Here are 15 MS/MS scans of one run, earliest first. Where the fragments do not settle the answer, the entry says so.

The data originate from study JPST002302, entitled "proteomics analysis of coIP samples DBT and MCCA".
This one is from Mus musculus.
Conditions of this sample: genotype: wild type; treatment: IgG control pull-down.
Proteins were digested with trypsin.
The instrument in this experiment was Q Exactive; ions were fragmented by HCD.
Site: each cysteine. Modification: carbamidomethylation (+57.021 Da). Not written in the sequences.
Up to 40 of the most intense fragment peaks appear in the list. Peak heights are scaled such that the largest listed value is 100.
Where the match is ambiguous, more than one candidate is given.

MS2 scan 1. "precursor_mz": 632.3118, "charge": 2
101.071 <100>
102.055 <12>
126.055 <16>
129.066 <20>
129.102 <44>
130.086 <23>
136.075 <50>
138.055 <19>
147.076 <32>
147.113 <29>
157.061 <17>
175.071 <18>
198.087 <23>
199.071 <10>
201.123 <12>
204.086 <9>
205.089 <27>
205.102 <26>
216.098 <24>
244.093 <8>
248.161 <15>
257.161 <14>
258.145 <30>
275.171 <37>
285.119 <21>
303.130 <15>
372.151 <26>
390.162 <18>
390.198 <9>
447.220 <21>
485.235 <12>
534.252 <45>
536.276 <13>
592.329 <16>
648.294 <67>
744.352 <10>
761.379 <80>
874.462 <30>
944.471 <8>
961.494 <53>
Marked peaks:
y1 147.113
y2 275.171
y3 390.198
y4 447.220
y5 534.252
y6 648.294
y7 761.379
y8 874.462
y9 961.494
b2 175.071
b3 303.130
b4 390.162
y1-H2O 129.102
y1-NH3 130.086
y2-H2O 257.161
y2-NH3 258.145
y7-NH3 744.352
y9-NH3 944.471
y10-H2O 2+ 536.276
b2-H2O 157.061
b3-H2O 285.119
b4-H2O 372.151
b5-H2O 485.235
a2 147.076
internal-SQ-H2O 198.087
internal-SL 201.123
internal-SQ 216.098
internal-N[Deamidated]Q 244.093
Q immonium 101.071
Likeliest peptide: SSQSLLNSGN[Deamidated]QK (confidence 99%)
PTMs: deamidation on N10; Precursor mass error: -1.0 ppm; Matched intensity: 79%; Backbone bonds with an ion: 10 of 11; Measured neutral mass: 1262.609 Da

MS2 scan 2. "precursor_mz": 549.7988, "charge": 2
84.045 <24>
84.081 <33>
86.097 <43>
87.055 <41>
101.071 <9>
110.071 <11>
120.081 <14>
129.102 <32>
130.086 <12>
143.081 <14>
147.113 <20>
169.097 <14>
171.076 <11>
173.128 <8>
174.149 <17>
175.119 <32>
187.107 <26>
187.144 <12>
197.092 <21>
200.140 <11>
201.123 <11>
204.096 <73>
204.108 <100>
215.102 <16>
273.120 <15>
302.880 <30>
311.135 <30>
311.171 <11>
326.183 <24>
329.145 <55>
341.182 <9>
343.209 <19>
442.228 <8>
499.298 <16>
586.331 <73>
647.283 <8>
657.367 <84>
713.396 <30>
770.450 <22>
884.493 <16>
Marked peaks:
y1 175.119
y3 343.209
y5 499.298
y6 586.331
y7 657.367
y8 770.450
y9 884.493
b2 215.102
b3 329.145
b4 442.228
y3-NH3 326.183
b2-H2O 197.092
b3-H2O 311.135
a2 187.107
internal-PA 169.097
internal-SGVP 341.182
L/I immonium 86.097
N immonium 87.055
Likeliest peptide: [Delta:H(2)C(2)]-TSNLASGVPAR (confidence 85%)
PTMs: an acetaldehyde adduct on the N-terminus; Precursor mass error: +0.1 ppm; Matched intensity: 52%; Backbone bonds with an ion: 7 of 10; Measured neutral mass: 1097.583 Da

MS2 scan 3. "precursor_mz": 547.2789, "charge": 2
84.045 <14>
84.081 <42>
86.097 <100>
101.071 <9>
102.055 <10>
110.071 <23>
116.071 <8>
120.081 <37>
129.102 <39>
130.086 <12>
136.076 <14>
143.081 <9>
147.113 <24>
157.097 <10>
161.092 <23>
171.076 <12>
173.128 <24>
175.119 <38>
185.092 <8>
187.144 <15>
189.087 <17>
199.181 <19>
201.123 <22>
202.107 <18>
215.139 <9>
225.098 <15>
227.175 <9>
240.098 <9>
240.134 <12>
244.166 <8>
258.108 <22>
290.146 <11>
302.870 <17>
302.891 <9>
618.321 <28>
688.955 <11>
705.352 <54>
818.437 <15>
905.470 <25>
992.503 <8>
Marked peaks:
y1 175.119
y2 290.146
y6 618.321
y7 705.352
y8 818.437
y9 905.470
y10 992.503
b2 189.087
b2-H2O 171.076
b3-H2O 258.108
a2 161.092
internal-SL-CO 173.128
internal-SL 201.123
L/I immonium 86.097
Likeliest peptide: TSSLSASLGDR (confidence 99%)
PTMs: none; Precursor mass error: +1.9 ppm; Matched intensity: 49%; Backbone bonds with an ion: 7 of 10; Measured neutral mass: 1092.543 Da

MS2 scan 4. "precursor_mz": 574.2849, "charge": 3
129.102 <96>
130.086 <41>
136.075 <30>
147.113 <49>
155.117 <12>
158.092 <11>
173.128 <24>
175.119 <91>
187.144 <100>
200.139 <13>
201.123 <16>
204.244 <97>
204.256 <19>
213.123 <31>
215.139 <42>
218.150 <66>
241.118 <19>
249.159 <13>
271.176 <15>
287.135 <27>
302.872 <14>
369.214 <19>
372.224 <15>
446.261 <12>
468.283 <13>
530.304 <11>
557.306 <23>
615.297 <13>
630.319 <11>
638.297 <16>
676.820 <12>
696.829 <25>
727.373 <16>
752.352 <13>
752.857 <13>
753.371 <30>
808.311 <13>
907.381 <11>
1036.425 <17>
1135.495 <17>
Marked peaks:
y1 147.113
y2 218.150
y4 446.261
y11 2+ 676.820
b2 241.118
b3 369.214
b4 468.283
b10 2+ 638.297
b12 2+ 752.352
y1-H2O 129.102
y1-NH3 130.086
y2-H2O 200.139
y2-NH3 201.123
a2 213.123
Y immonium 136.075
b12 2+ iso1 752.857
Likeliest peptide: [Delta:H(2)C(2)]-VDKVDEERYDVEAK (confidence 40%)
Measured neutral mass: 1719.833 Da

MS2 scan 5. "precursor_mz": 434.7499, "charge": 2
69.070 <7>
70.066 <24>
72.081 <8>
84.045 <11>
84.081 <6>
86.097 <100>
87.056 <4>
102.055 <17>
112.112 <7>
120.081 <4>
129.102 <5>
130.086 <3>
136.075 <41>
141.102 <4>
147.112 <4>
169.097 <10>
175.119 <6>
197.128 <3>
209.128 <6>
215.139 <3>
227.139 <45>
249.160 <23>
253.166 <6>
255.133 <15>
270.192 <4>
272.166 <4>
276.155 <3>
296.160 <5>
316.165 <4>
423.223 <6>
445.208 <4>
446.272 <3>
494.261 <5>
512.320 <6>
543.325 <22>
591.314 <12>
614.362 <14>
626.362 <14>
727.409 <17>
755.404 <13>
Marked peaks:
y1 175.119
y4 446.272
y5 543.325
y5 2+ 272.166
y6 614.362
b2 255.133
b4 423.223
y2-H2O 270.192
a2 227.139
internal-AP-CO 141.102
internal-AP 169.097
P immonium 70.066
L/I immonium 86.097
Likeliest peptide: [Delta:H(2)C(2)]-DLAPTGIR (confidence 85%)
PTMs: an acetaldehyde adduct on the N-terminus; Precursor mass error: +4.4 ppm; Matched intensity: 51%; Backbone bonds with an ion: 4 of 7; Measured neutral mass: 867.485 Da

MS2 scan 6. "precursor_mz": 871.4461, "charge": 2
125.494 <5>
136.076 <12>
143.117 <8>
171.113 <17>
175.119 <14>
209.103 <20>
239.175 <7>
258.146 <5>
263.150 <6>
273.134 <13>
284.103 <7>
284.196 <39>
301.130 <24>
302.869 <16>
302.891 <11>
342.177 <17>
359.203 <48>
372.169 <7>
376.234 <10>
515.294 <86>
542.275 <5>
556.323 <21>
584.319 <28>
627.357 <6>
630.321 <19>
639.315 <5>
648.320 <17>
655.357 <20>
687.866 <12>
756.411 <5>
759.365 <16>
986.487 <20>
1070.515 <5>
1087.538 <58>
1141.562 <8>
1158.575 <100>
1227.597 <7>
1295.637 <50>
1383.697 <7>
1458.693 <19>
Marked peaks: none made
Likeliest peptide: no reliable match
Measured neutral mass: 1740.878 Da

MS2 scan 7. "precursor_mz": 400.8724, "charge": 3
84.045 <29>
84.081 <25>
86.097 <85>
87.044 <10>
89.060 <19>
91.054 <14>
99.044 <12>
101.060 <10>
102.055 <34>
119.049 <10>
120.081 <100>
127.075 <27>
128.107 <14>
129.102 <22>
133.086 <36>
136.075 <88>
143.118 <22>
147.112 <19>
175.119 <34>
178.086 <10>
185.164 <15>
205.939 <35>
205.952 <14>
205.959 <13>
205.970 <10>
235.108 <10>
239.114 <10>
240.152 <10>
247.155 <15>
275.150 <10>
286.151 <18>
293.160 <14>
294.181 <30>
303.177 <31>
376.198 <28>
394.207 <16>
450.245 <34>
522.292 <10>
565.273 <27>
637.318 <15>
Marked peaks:
y1 175.119
y2 303.177
y3 450.245
y4 565.273
b2 293.160
b3 394.207
y2-NH3 286.151
b2-H2O 275.150
b3-H2O 376.198
a1 128.107
internal-HT 239.114
E-H2O immonium 84.045
L/I immonium 86.097
E immonium 102.055
F immonium 120.081
Likeliest peptide: [Acetyl]-IHTLEDFQR (confidence 85%)
PTMs: acetylation on the N-terminus; Precursor mass error: +1.6 ppm; Matched intensity: 49%; Backbone bonds with an ion: 6 of 8; Measured neutral mass: 1199.595 Da

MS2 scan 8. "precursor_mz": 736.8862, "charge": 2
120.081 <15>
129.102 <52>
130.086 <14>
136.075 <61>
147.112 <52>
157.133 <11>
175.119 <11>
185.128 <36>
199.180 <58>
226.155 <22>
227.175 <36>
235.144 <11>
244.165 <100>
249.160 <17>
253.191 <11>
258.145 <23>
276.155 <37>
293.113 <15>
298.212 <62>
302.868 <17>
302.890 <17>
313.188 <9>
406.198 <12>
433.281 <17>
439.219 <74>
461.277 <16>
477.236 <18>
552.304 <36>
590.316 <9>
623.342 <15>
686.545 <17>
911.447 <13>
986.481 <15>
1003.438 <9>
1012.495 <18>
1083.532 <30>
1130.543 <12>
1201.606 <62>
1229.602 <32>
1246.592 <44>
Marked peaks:
y1 147.112
y2 244.165
y9 911.447
y10 1012.495
y11 1083.532
y12 1246.592
b2 227.175
b4 461.277
b9 986.481
b11 1130.543
b12 1229.602
y1-H2O 129.102
y1-NH3 130.086
y2-H2O 226.155
a2 199.180
a4 433.281
a12 1201.606
Y immonium 136.075
Likeliest peptide: LIYATSSLDSGVPK with a sodium ion in place of a proton (+21.982 Da) (unlocalised) (confidence 90%)
Measured neutral mass: 1471.758 Da

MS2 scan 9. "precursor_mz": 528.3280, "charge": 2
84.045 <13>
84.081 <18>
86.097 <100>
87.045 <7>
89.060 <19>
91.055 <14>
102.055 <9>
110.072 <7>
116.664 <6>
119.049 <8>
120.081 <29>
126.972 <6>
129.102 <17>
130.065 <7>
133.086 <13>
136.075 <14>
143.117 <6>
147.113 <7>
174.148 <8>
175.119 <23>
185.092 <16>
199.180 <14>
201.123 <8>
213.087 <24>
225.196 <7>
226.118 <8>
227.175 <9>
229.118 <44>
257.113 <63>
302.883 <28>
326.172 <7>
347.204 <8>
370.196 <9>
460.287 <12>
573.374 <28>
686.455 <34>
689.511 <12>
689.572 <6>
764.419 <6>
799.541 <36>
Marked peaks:
y1 175.119
y3 347.204
y4 460.287
y5 573.374
y6 686.455
y7 799.541
b2 257.113
b3 370.196
a2 229.118
internal-II-CO 199.180
internal-II 227.175
E-H2O immonium 84.045
L/I immonium 86.097
E immonium 102.055
Likeliest peptide: [Delta:H(2)C(2)]-TEIIILATR (confidence 55%)
Measured neutral mass: 1054.641 Da

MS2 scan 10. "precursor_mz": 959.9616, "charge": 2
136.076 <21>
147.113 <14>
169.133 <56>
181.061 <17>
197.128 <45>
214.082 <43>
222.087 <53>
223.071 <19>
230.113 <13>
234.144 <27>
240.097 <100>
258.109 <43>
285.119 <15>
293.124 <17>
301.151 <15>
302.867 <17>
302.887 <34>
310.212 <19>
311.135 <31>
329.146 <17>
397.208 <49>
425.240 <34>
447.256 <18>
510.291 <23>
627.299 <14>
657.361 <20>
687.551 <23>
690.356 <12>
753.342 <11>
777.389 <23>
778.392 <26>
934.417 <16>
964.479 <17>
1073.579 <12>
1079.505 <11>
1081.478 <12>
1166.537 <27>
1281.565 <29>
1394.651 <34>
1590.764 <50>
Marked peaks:
y1 147.113
y2 234.144
y3 397.208
y4 510.291
b4 447.256
b8 934.417
Y immonium 136.076
Likeliest peptide: LVSFDQEDSCQVLYSK isolated at M+1 (confidence 85%)
PTMs: only the fixed ones; Matched intensity: 16%; Backbone bonds with an ion: 6 of 15; Measured neutral mass: 1917.909 Da (M+1 peak)

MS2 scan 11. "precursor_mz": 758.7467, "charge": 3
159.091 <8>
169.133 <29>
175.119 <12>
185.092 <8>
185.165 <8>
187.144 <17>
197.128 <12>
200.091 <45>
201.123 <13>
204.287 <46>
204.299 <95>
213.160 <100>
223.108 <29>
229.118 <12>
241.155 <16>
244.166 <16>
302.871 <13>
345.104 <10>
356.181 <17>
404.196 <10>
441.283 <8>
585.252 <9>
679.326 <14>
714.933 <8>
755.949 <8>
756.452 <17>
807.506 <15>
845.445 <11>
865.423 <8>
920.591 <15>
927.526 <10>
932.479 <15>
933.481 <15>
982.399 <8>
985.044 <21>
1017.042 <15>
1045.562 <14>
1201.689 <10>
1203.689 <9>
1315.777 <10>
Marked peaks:
y2 244.166
y3 404.196
y5 679.326
y7 865.423
b4 441.283
b8 807.506
b9 920.591
Likeliest peptide: KVNVPVLGLVQNM[Oxidation]SVFQCPK isolated at M+1 (confidence 90%)
PTMs: oxidation on M13; Matched intensity: 11%; Backbone bonds with an ion: 7 of 19; Measured neutral mass: 2273.218 Da (M+1 peak)

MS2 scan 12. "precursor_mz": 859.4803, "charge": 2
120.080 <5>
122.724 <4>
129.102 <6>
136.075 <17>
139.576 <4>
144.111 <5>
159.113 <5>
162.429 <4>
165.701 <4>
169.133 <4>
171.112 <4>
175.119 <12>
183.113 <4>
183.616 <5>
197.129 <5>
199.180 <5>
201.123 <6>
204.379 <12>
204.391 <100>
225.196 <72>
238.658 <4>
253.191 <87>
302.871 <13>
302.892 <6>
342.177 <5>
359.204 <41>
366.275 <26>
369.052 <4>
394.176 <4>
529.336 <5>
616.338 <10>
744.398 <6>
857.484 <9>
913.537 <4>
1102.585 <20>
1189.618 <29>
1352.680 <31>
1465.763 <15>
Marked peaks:
y1 175.119
y3 359.204
y6 616.338
y7 744.398
y8 857.484
y11 1102.585
y12 1189.618
y13 1352.680
y14 1465.763
b2 253.191
b3 366.275
b4 529.336
y3-NH3 342.177
a2 225.196
internal-GI 171.112
Y immonium 136.075
Likeliest peptide: [Delta:H(2)C(2)]-LLIYSGSTLQSGIPSR (confidence 85%)
PTMs: an acetaldehyde adduct on the N-terminus; Precursor mass error: +2.9 ppm; Matched intensity: 64%; Backbone bonds with an ion: 9 of 15; Measured neutral mass: 1716.946 Da

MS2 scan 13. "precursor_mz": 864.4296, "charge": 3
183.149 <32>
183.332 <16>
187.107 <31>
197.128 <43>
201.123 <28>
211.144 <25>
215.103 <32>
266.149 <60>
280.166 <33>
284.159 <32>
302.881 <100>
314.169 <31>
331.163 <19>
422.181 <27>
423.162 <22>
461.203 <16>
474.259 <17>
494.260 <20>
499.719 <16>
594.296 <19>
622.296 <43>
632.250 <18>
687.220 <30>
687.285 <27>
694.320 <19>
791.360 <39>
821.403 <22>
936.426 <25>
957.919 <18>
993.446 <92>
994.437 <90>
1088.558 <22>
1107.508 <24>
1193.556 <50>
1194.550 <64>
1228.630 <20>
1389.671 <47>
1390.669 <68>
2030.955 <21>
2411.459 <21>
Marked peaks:
y3 422.181
y5 622.296
y7 821.403
y8 936.426
y9 993.446
y11 1193.556
y13 1389.671
b2 215.103
b3 314.169
b4 461.203
a2 187.107
internal-PVS-H2O 266.149
internal-PVS 284.159
y11 iso1 1194.550
y13 iso1 1390.669
Likeliest peptide: DVVM[Oxidation]TQ[Deamidated]TPLSLPVSLGDQASISCR (confidence 20%) / DVVM[Oxidation]TQTPLSLPVSLGDQ[Deamidated]ASISCR (confidence 10%)
Measured neutral mass: 2590.267 Da

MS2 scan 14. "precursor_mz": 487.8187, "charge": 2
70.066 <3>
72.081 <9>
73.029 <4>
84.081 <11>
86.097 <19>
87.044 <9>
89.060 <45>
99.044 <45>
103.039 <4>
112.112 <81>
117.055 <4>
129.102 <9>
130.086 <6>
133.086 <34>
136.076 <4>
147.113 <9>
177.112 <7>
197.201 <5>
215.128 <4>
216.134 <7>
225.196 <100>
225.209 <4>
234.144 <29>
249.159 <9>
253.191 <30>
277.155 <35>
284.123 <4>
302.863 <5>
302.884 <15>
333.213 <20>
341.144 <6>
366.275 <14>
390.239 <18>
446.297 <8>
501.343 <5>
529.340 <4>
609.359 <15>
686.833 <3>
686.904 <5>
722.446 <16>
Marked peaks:
y1 147.113
y2 234.144
y3 333.213
y4 446.297
y5 609.359
y6 722.446
b2 253.191
b3 366.275
b4 529.340
y1-H2O 129.102
y1-NH3 130.086
y2-H2O 216.134
a1 112.112
a2 225.196
a4 501.343
internal-IY-CO 249.159
internal-IY 277.155
internal-LIY 390.239
V immonium 72.081
K-NH3 immonium 84.081
L/I immonium 86.097
Y immonium 136.076
Likeliest peptide: [Delta:H(2)C(2)]-LLIYLVSK (confidence 90%)
PTMs: an acetaldehyde adduct on the N-terminus; Precursor mass error: +1.7 ppm; Matched intensity: 69%; Backbone bonds with an ion: 6 of 7; Measured neutral mass: 973.623 Da

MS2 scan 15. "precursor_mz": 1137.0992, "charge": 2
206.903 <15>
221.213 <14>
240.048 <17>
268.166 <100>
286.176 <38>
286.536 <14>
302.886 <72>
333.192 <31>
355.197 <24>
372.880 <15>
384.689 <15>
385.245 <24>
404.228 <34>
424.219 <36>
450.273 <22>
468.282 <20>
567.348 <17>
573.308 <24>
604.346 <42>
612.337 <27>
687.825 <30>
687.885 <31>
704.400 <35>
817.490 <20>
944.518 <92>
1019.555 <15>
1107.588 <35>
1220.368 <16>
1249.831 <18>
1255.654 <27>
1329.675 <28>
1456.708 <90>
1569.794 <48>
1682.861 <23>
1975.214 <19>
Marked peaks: none made
Likeliest peptide: unknown
Measured neutral mass: 2272.184 Da